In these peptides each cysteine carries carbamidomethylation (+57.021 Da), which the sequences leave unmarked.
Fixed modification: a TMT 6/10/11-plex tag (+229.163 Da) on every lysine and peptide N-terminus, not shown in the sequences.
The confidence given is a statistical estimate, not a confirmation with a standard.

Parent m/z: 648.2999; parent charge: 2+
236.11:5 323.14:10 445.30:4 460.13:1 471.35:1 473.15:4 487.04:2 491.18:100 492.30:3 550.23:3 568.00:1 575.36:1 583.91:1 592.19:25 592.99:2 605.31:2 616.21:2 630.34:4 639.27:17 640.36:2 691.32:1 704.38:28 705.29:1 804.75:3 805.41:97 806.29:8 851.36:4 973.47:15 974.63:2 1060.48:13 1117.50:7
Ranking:
1. SGACVTPASGC | 99%
Molecular formula: C48[13C]4H87N14[15N]O19S2
Calculated mass: 1294.5849 Da
Error: +0.3 ppm
From protein: GTP-binding protein 1 (Gtpbp1, O08582)
Species: Mus musculus
What each peak is: 236.11 = y2+ +GC, 323.14 = y3+ +S, 491.18 = y5+ +PA, 592.19 = y6+ +T, 851.36 = y8+ +CV, 445.30 = b3+ +SGA, 605.31 = b4+ +C, 704.38 = b5+ +V, 805.41 = b6+ +T, 973.47 = b8+ +PA, 1060.48 = b9+ +S, 1117.50 = b10+ +G, 473.15 = y5-H2O+, 639.27 = precursor-H2O++, 492.30 = y5+ isotope, 705.29 = b5+ isotope, 806.29 = b6+ isotope, 974.63 = b8+ isotope

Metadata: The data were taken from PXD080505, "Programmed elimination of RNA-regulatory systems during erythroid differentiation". Species in the dataset: Homo sapiens and Mus musculus. Sample details: material: sorted blood reticulocytes; method: TMT multiplexed, SPS-MS3 with FAIMS; fraction: BPRP fraction 08. Peptides were generated by digestion with trypsin. Tandem mass spectra were obtained by CID. Fragments were measured at unit resolution, so match them within 0.5 m/z.